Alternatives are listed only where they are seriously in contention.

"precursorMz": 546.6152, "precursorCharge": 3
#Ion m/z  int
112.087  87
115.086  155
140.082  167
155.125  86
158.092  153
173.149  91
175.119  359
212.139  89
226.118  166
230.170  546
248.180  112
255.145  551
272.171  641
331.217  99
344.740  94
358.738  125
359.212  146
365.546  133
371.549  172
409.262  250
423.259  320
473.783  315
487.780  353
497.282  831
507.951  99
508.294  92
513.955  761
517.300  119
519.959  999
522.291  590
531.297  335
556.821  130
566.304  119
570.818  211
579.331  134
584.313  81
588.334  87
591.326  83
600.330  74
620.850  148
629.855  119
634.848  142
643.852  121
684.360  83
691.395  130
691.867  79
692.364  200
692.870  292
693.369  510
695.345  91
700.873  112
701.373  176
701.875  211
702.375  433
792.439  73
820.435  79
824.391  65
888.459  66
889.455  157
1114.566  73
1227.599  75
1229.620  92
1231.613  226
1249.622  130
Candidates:
1) [TMT6plex]-EK[TMT6plex]EES[Phospho]PQPR (high, 99%)
Modifications: a TMT 6/10/11-plex tag on the N-terminus, a TMT 6/10/11-plex tag on K2 and phosphorylation on S5
Molecular formula: C61[13C]8H115N16[15N]2O25P
Monoisotopic mass: 1636.8227 Da
Matched intensity: 47%
From protein: Protein CUSTOS (CUSTOS, Q96C57)
Protein positions: 134-142
Species: Homo sapiens
Measured neutral mass: 1636.824 Da
Order not shown by the fragments: P6-Q7
Marked peaks:
m/z 112.087: imm. R-17
m/z 158.092: y1-17
m/z 175.119: y1
m/z 226.118: internal-PQ
m/z 230.170: intact tag
m/z 255.145: y2-17
m/z 272.171: y2
m/z 331.217: a1
m/z 358.738: b2^2
m/z 359.212: b1
m/z 423.259: b3^2
m/z 487.780: b4^2
m/z 497.282: y4
m/z 513.955: prec-98^3
m/z 522.291: b5-98^2
m/z 566.304: y5-98
m/z 570.818: b6-98^2
m/z 591.326: y8-98^2
m/z 634.848: b7-98^2
m/z 695.345: y6-98
m/z 824.391: y7-98

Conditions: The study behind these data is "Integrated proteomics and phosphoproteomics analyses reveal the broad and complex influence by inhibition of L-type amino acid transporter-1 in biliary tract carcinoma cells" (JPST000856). This one is from Homo sapiens. Sample details: strain: HuCCT1; material: biliary tract cancer cells; extract: IMAC phosphopeptide enrichment. Proteins were proteolysed with trypsin. The experiment used Q Exactive as its mass spectrometer.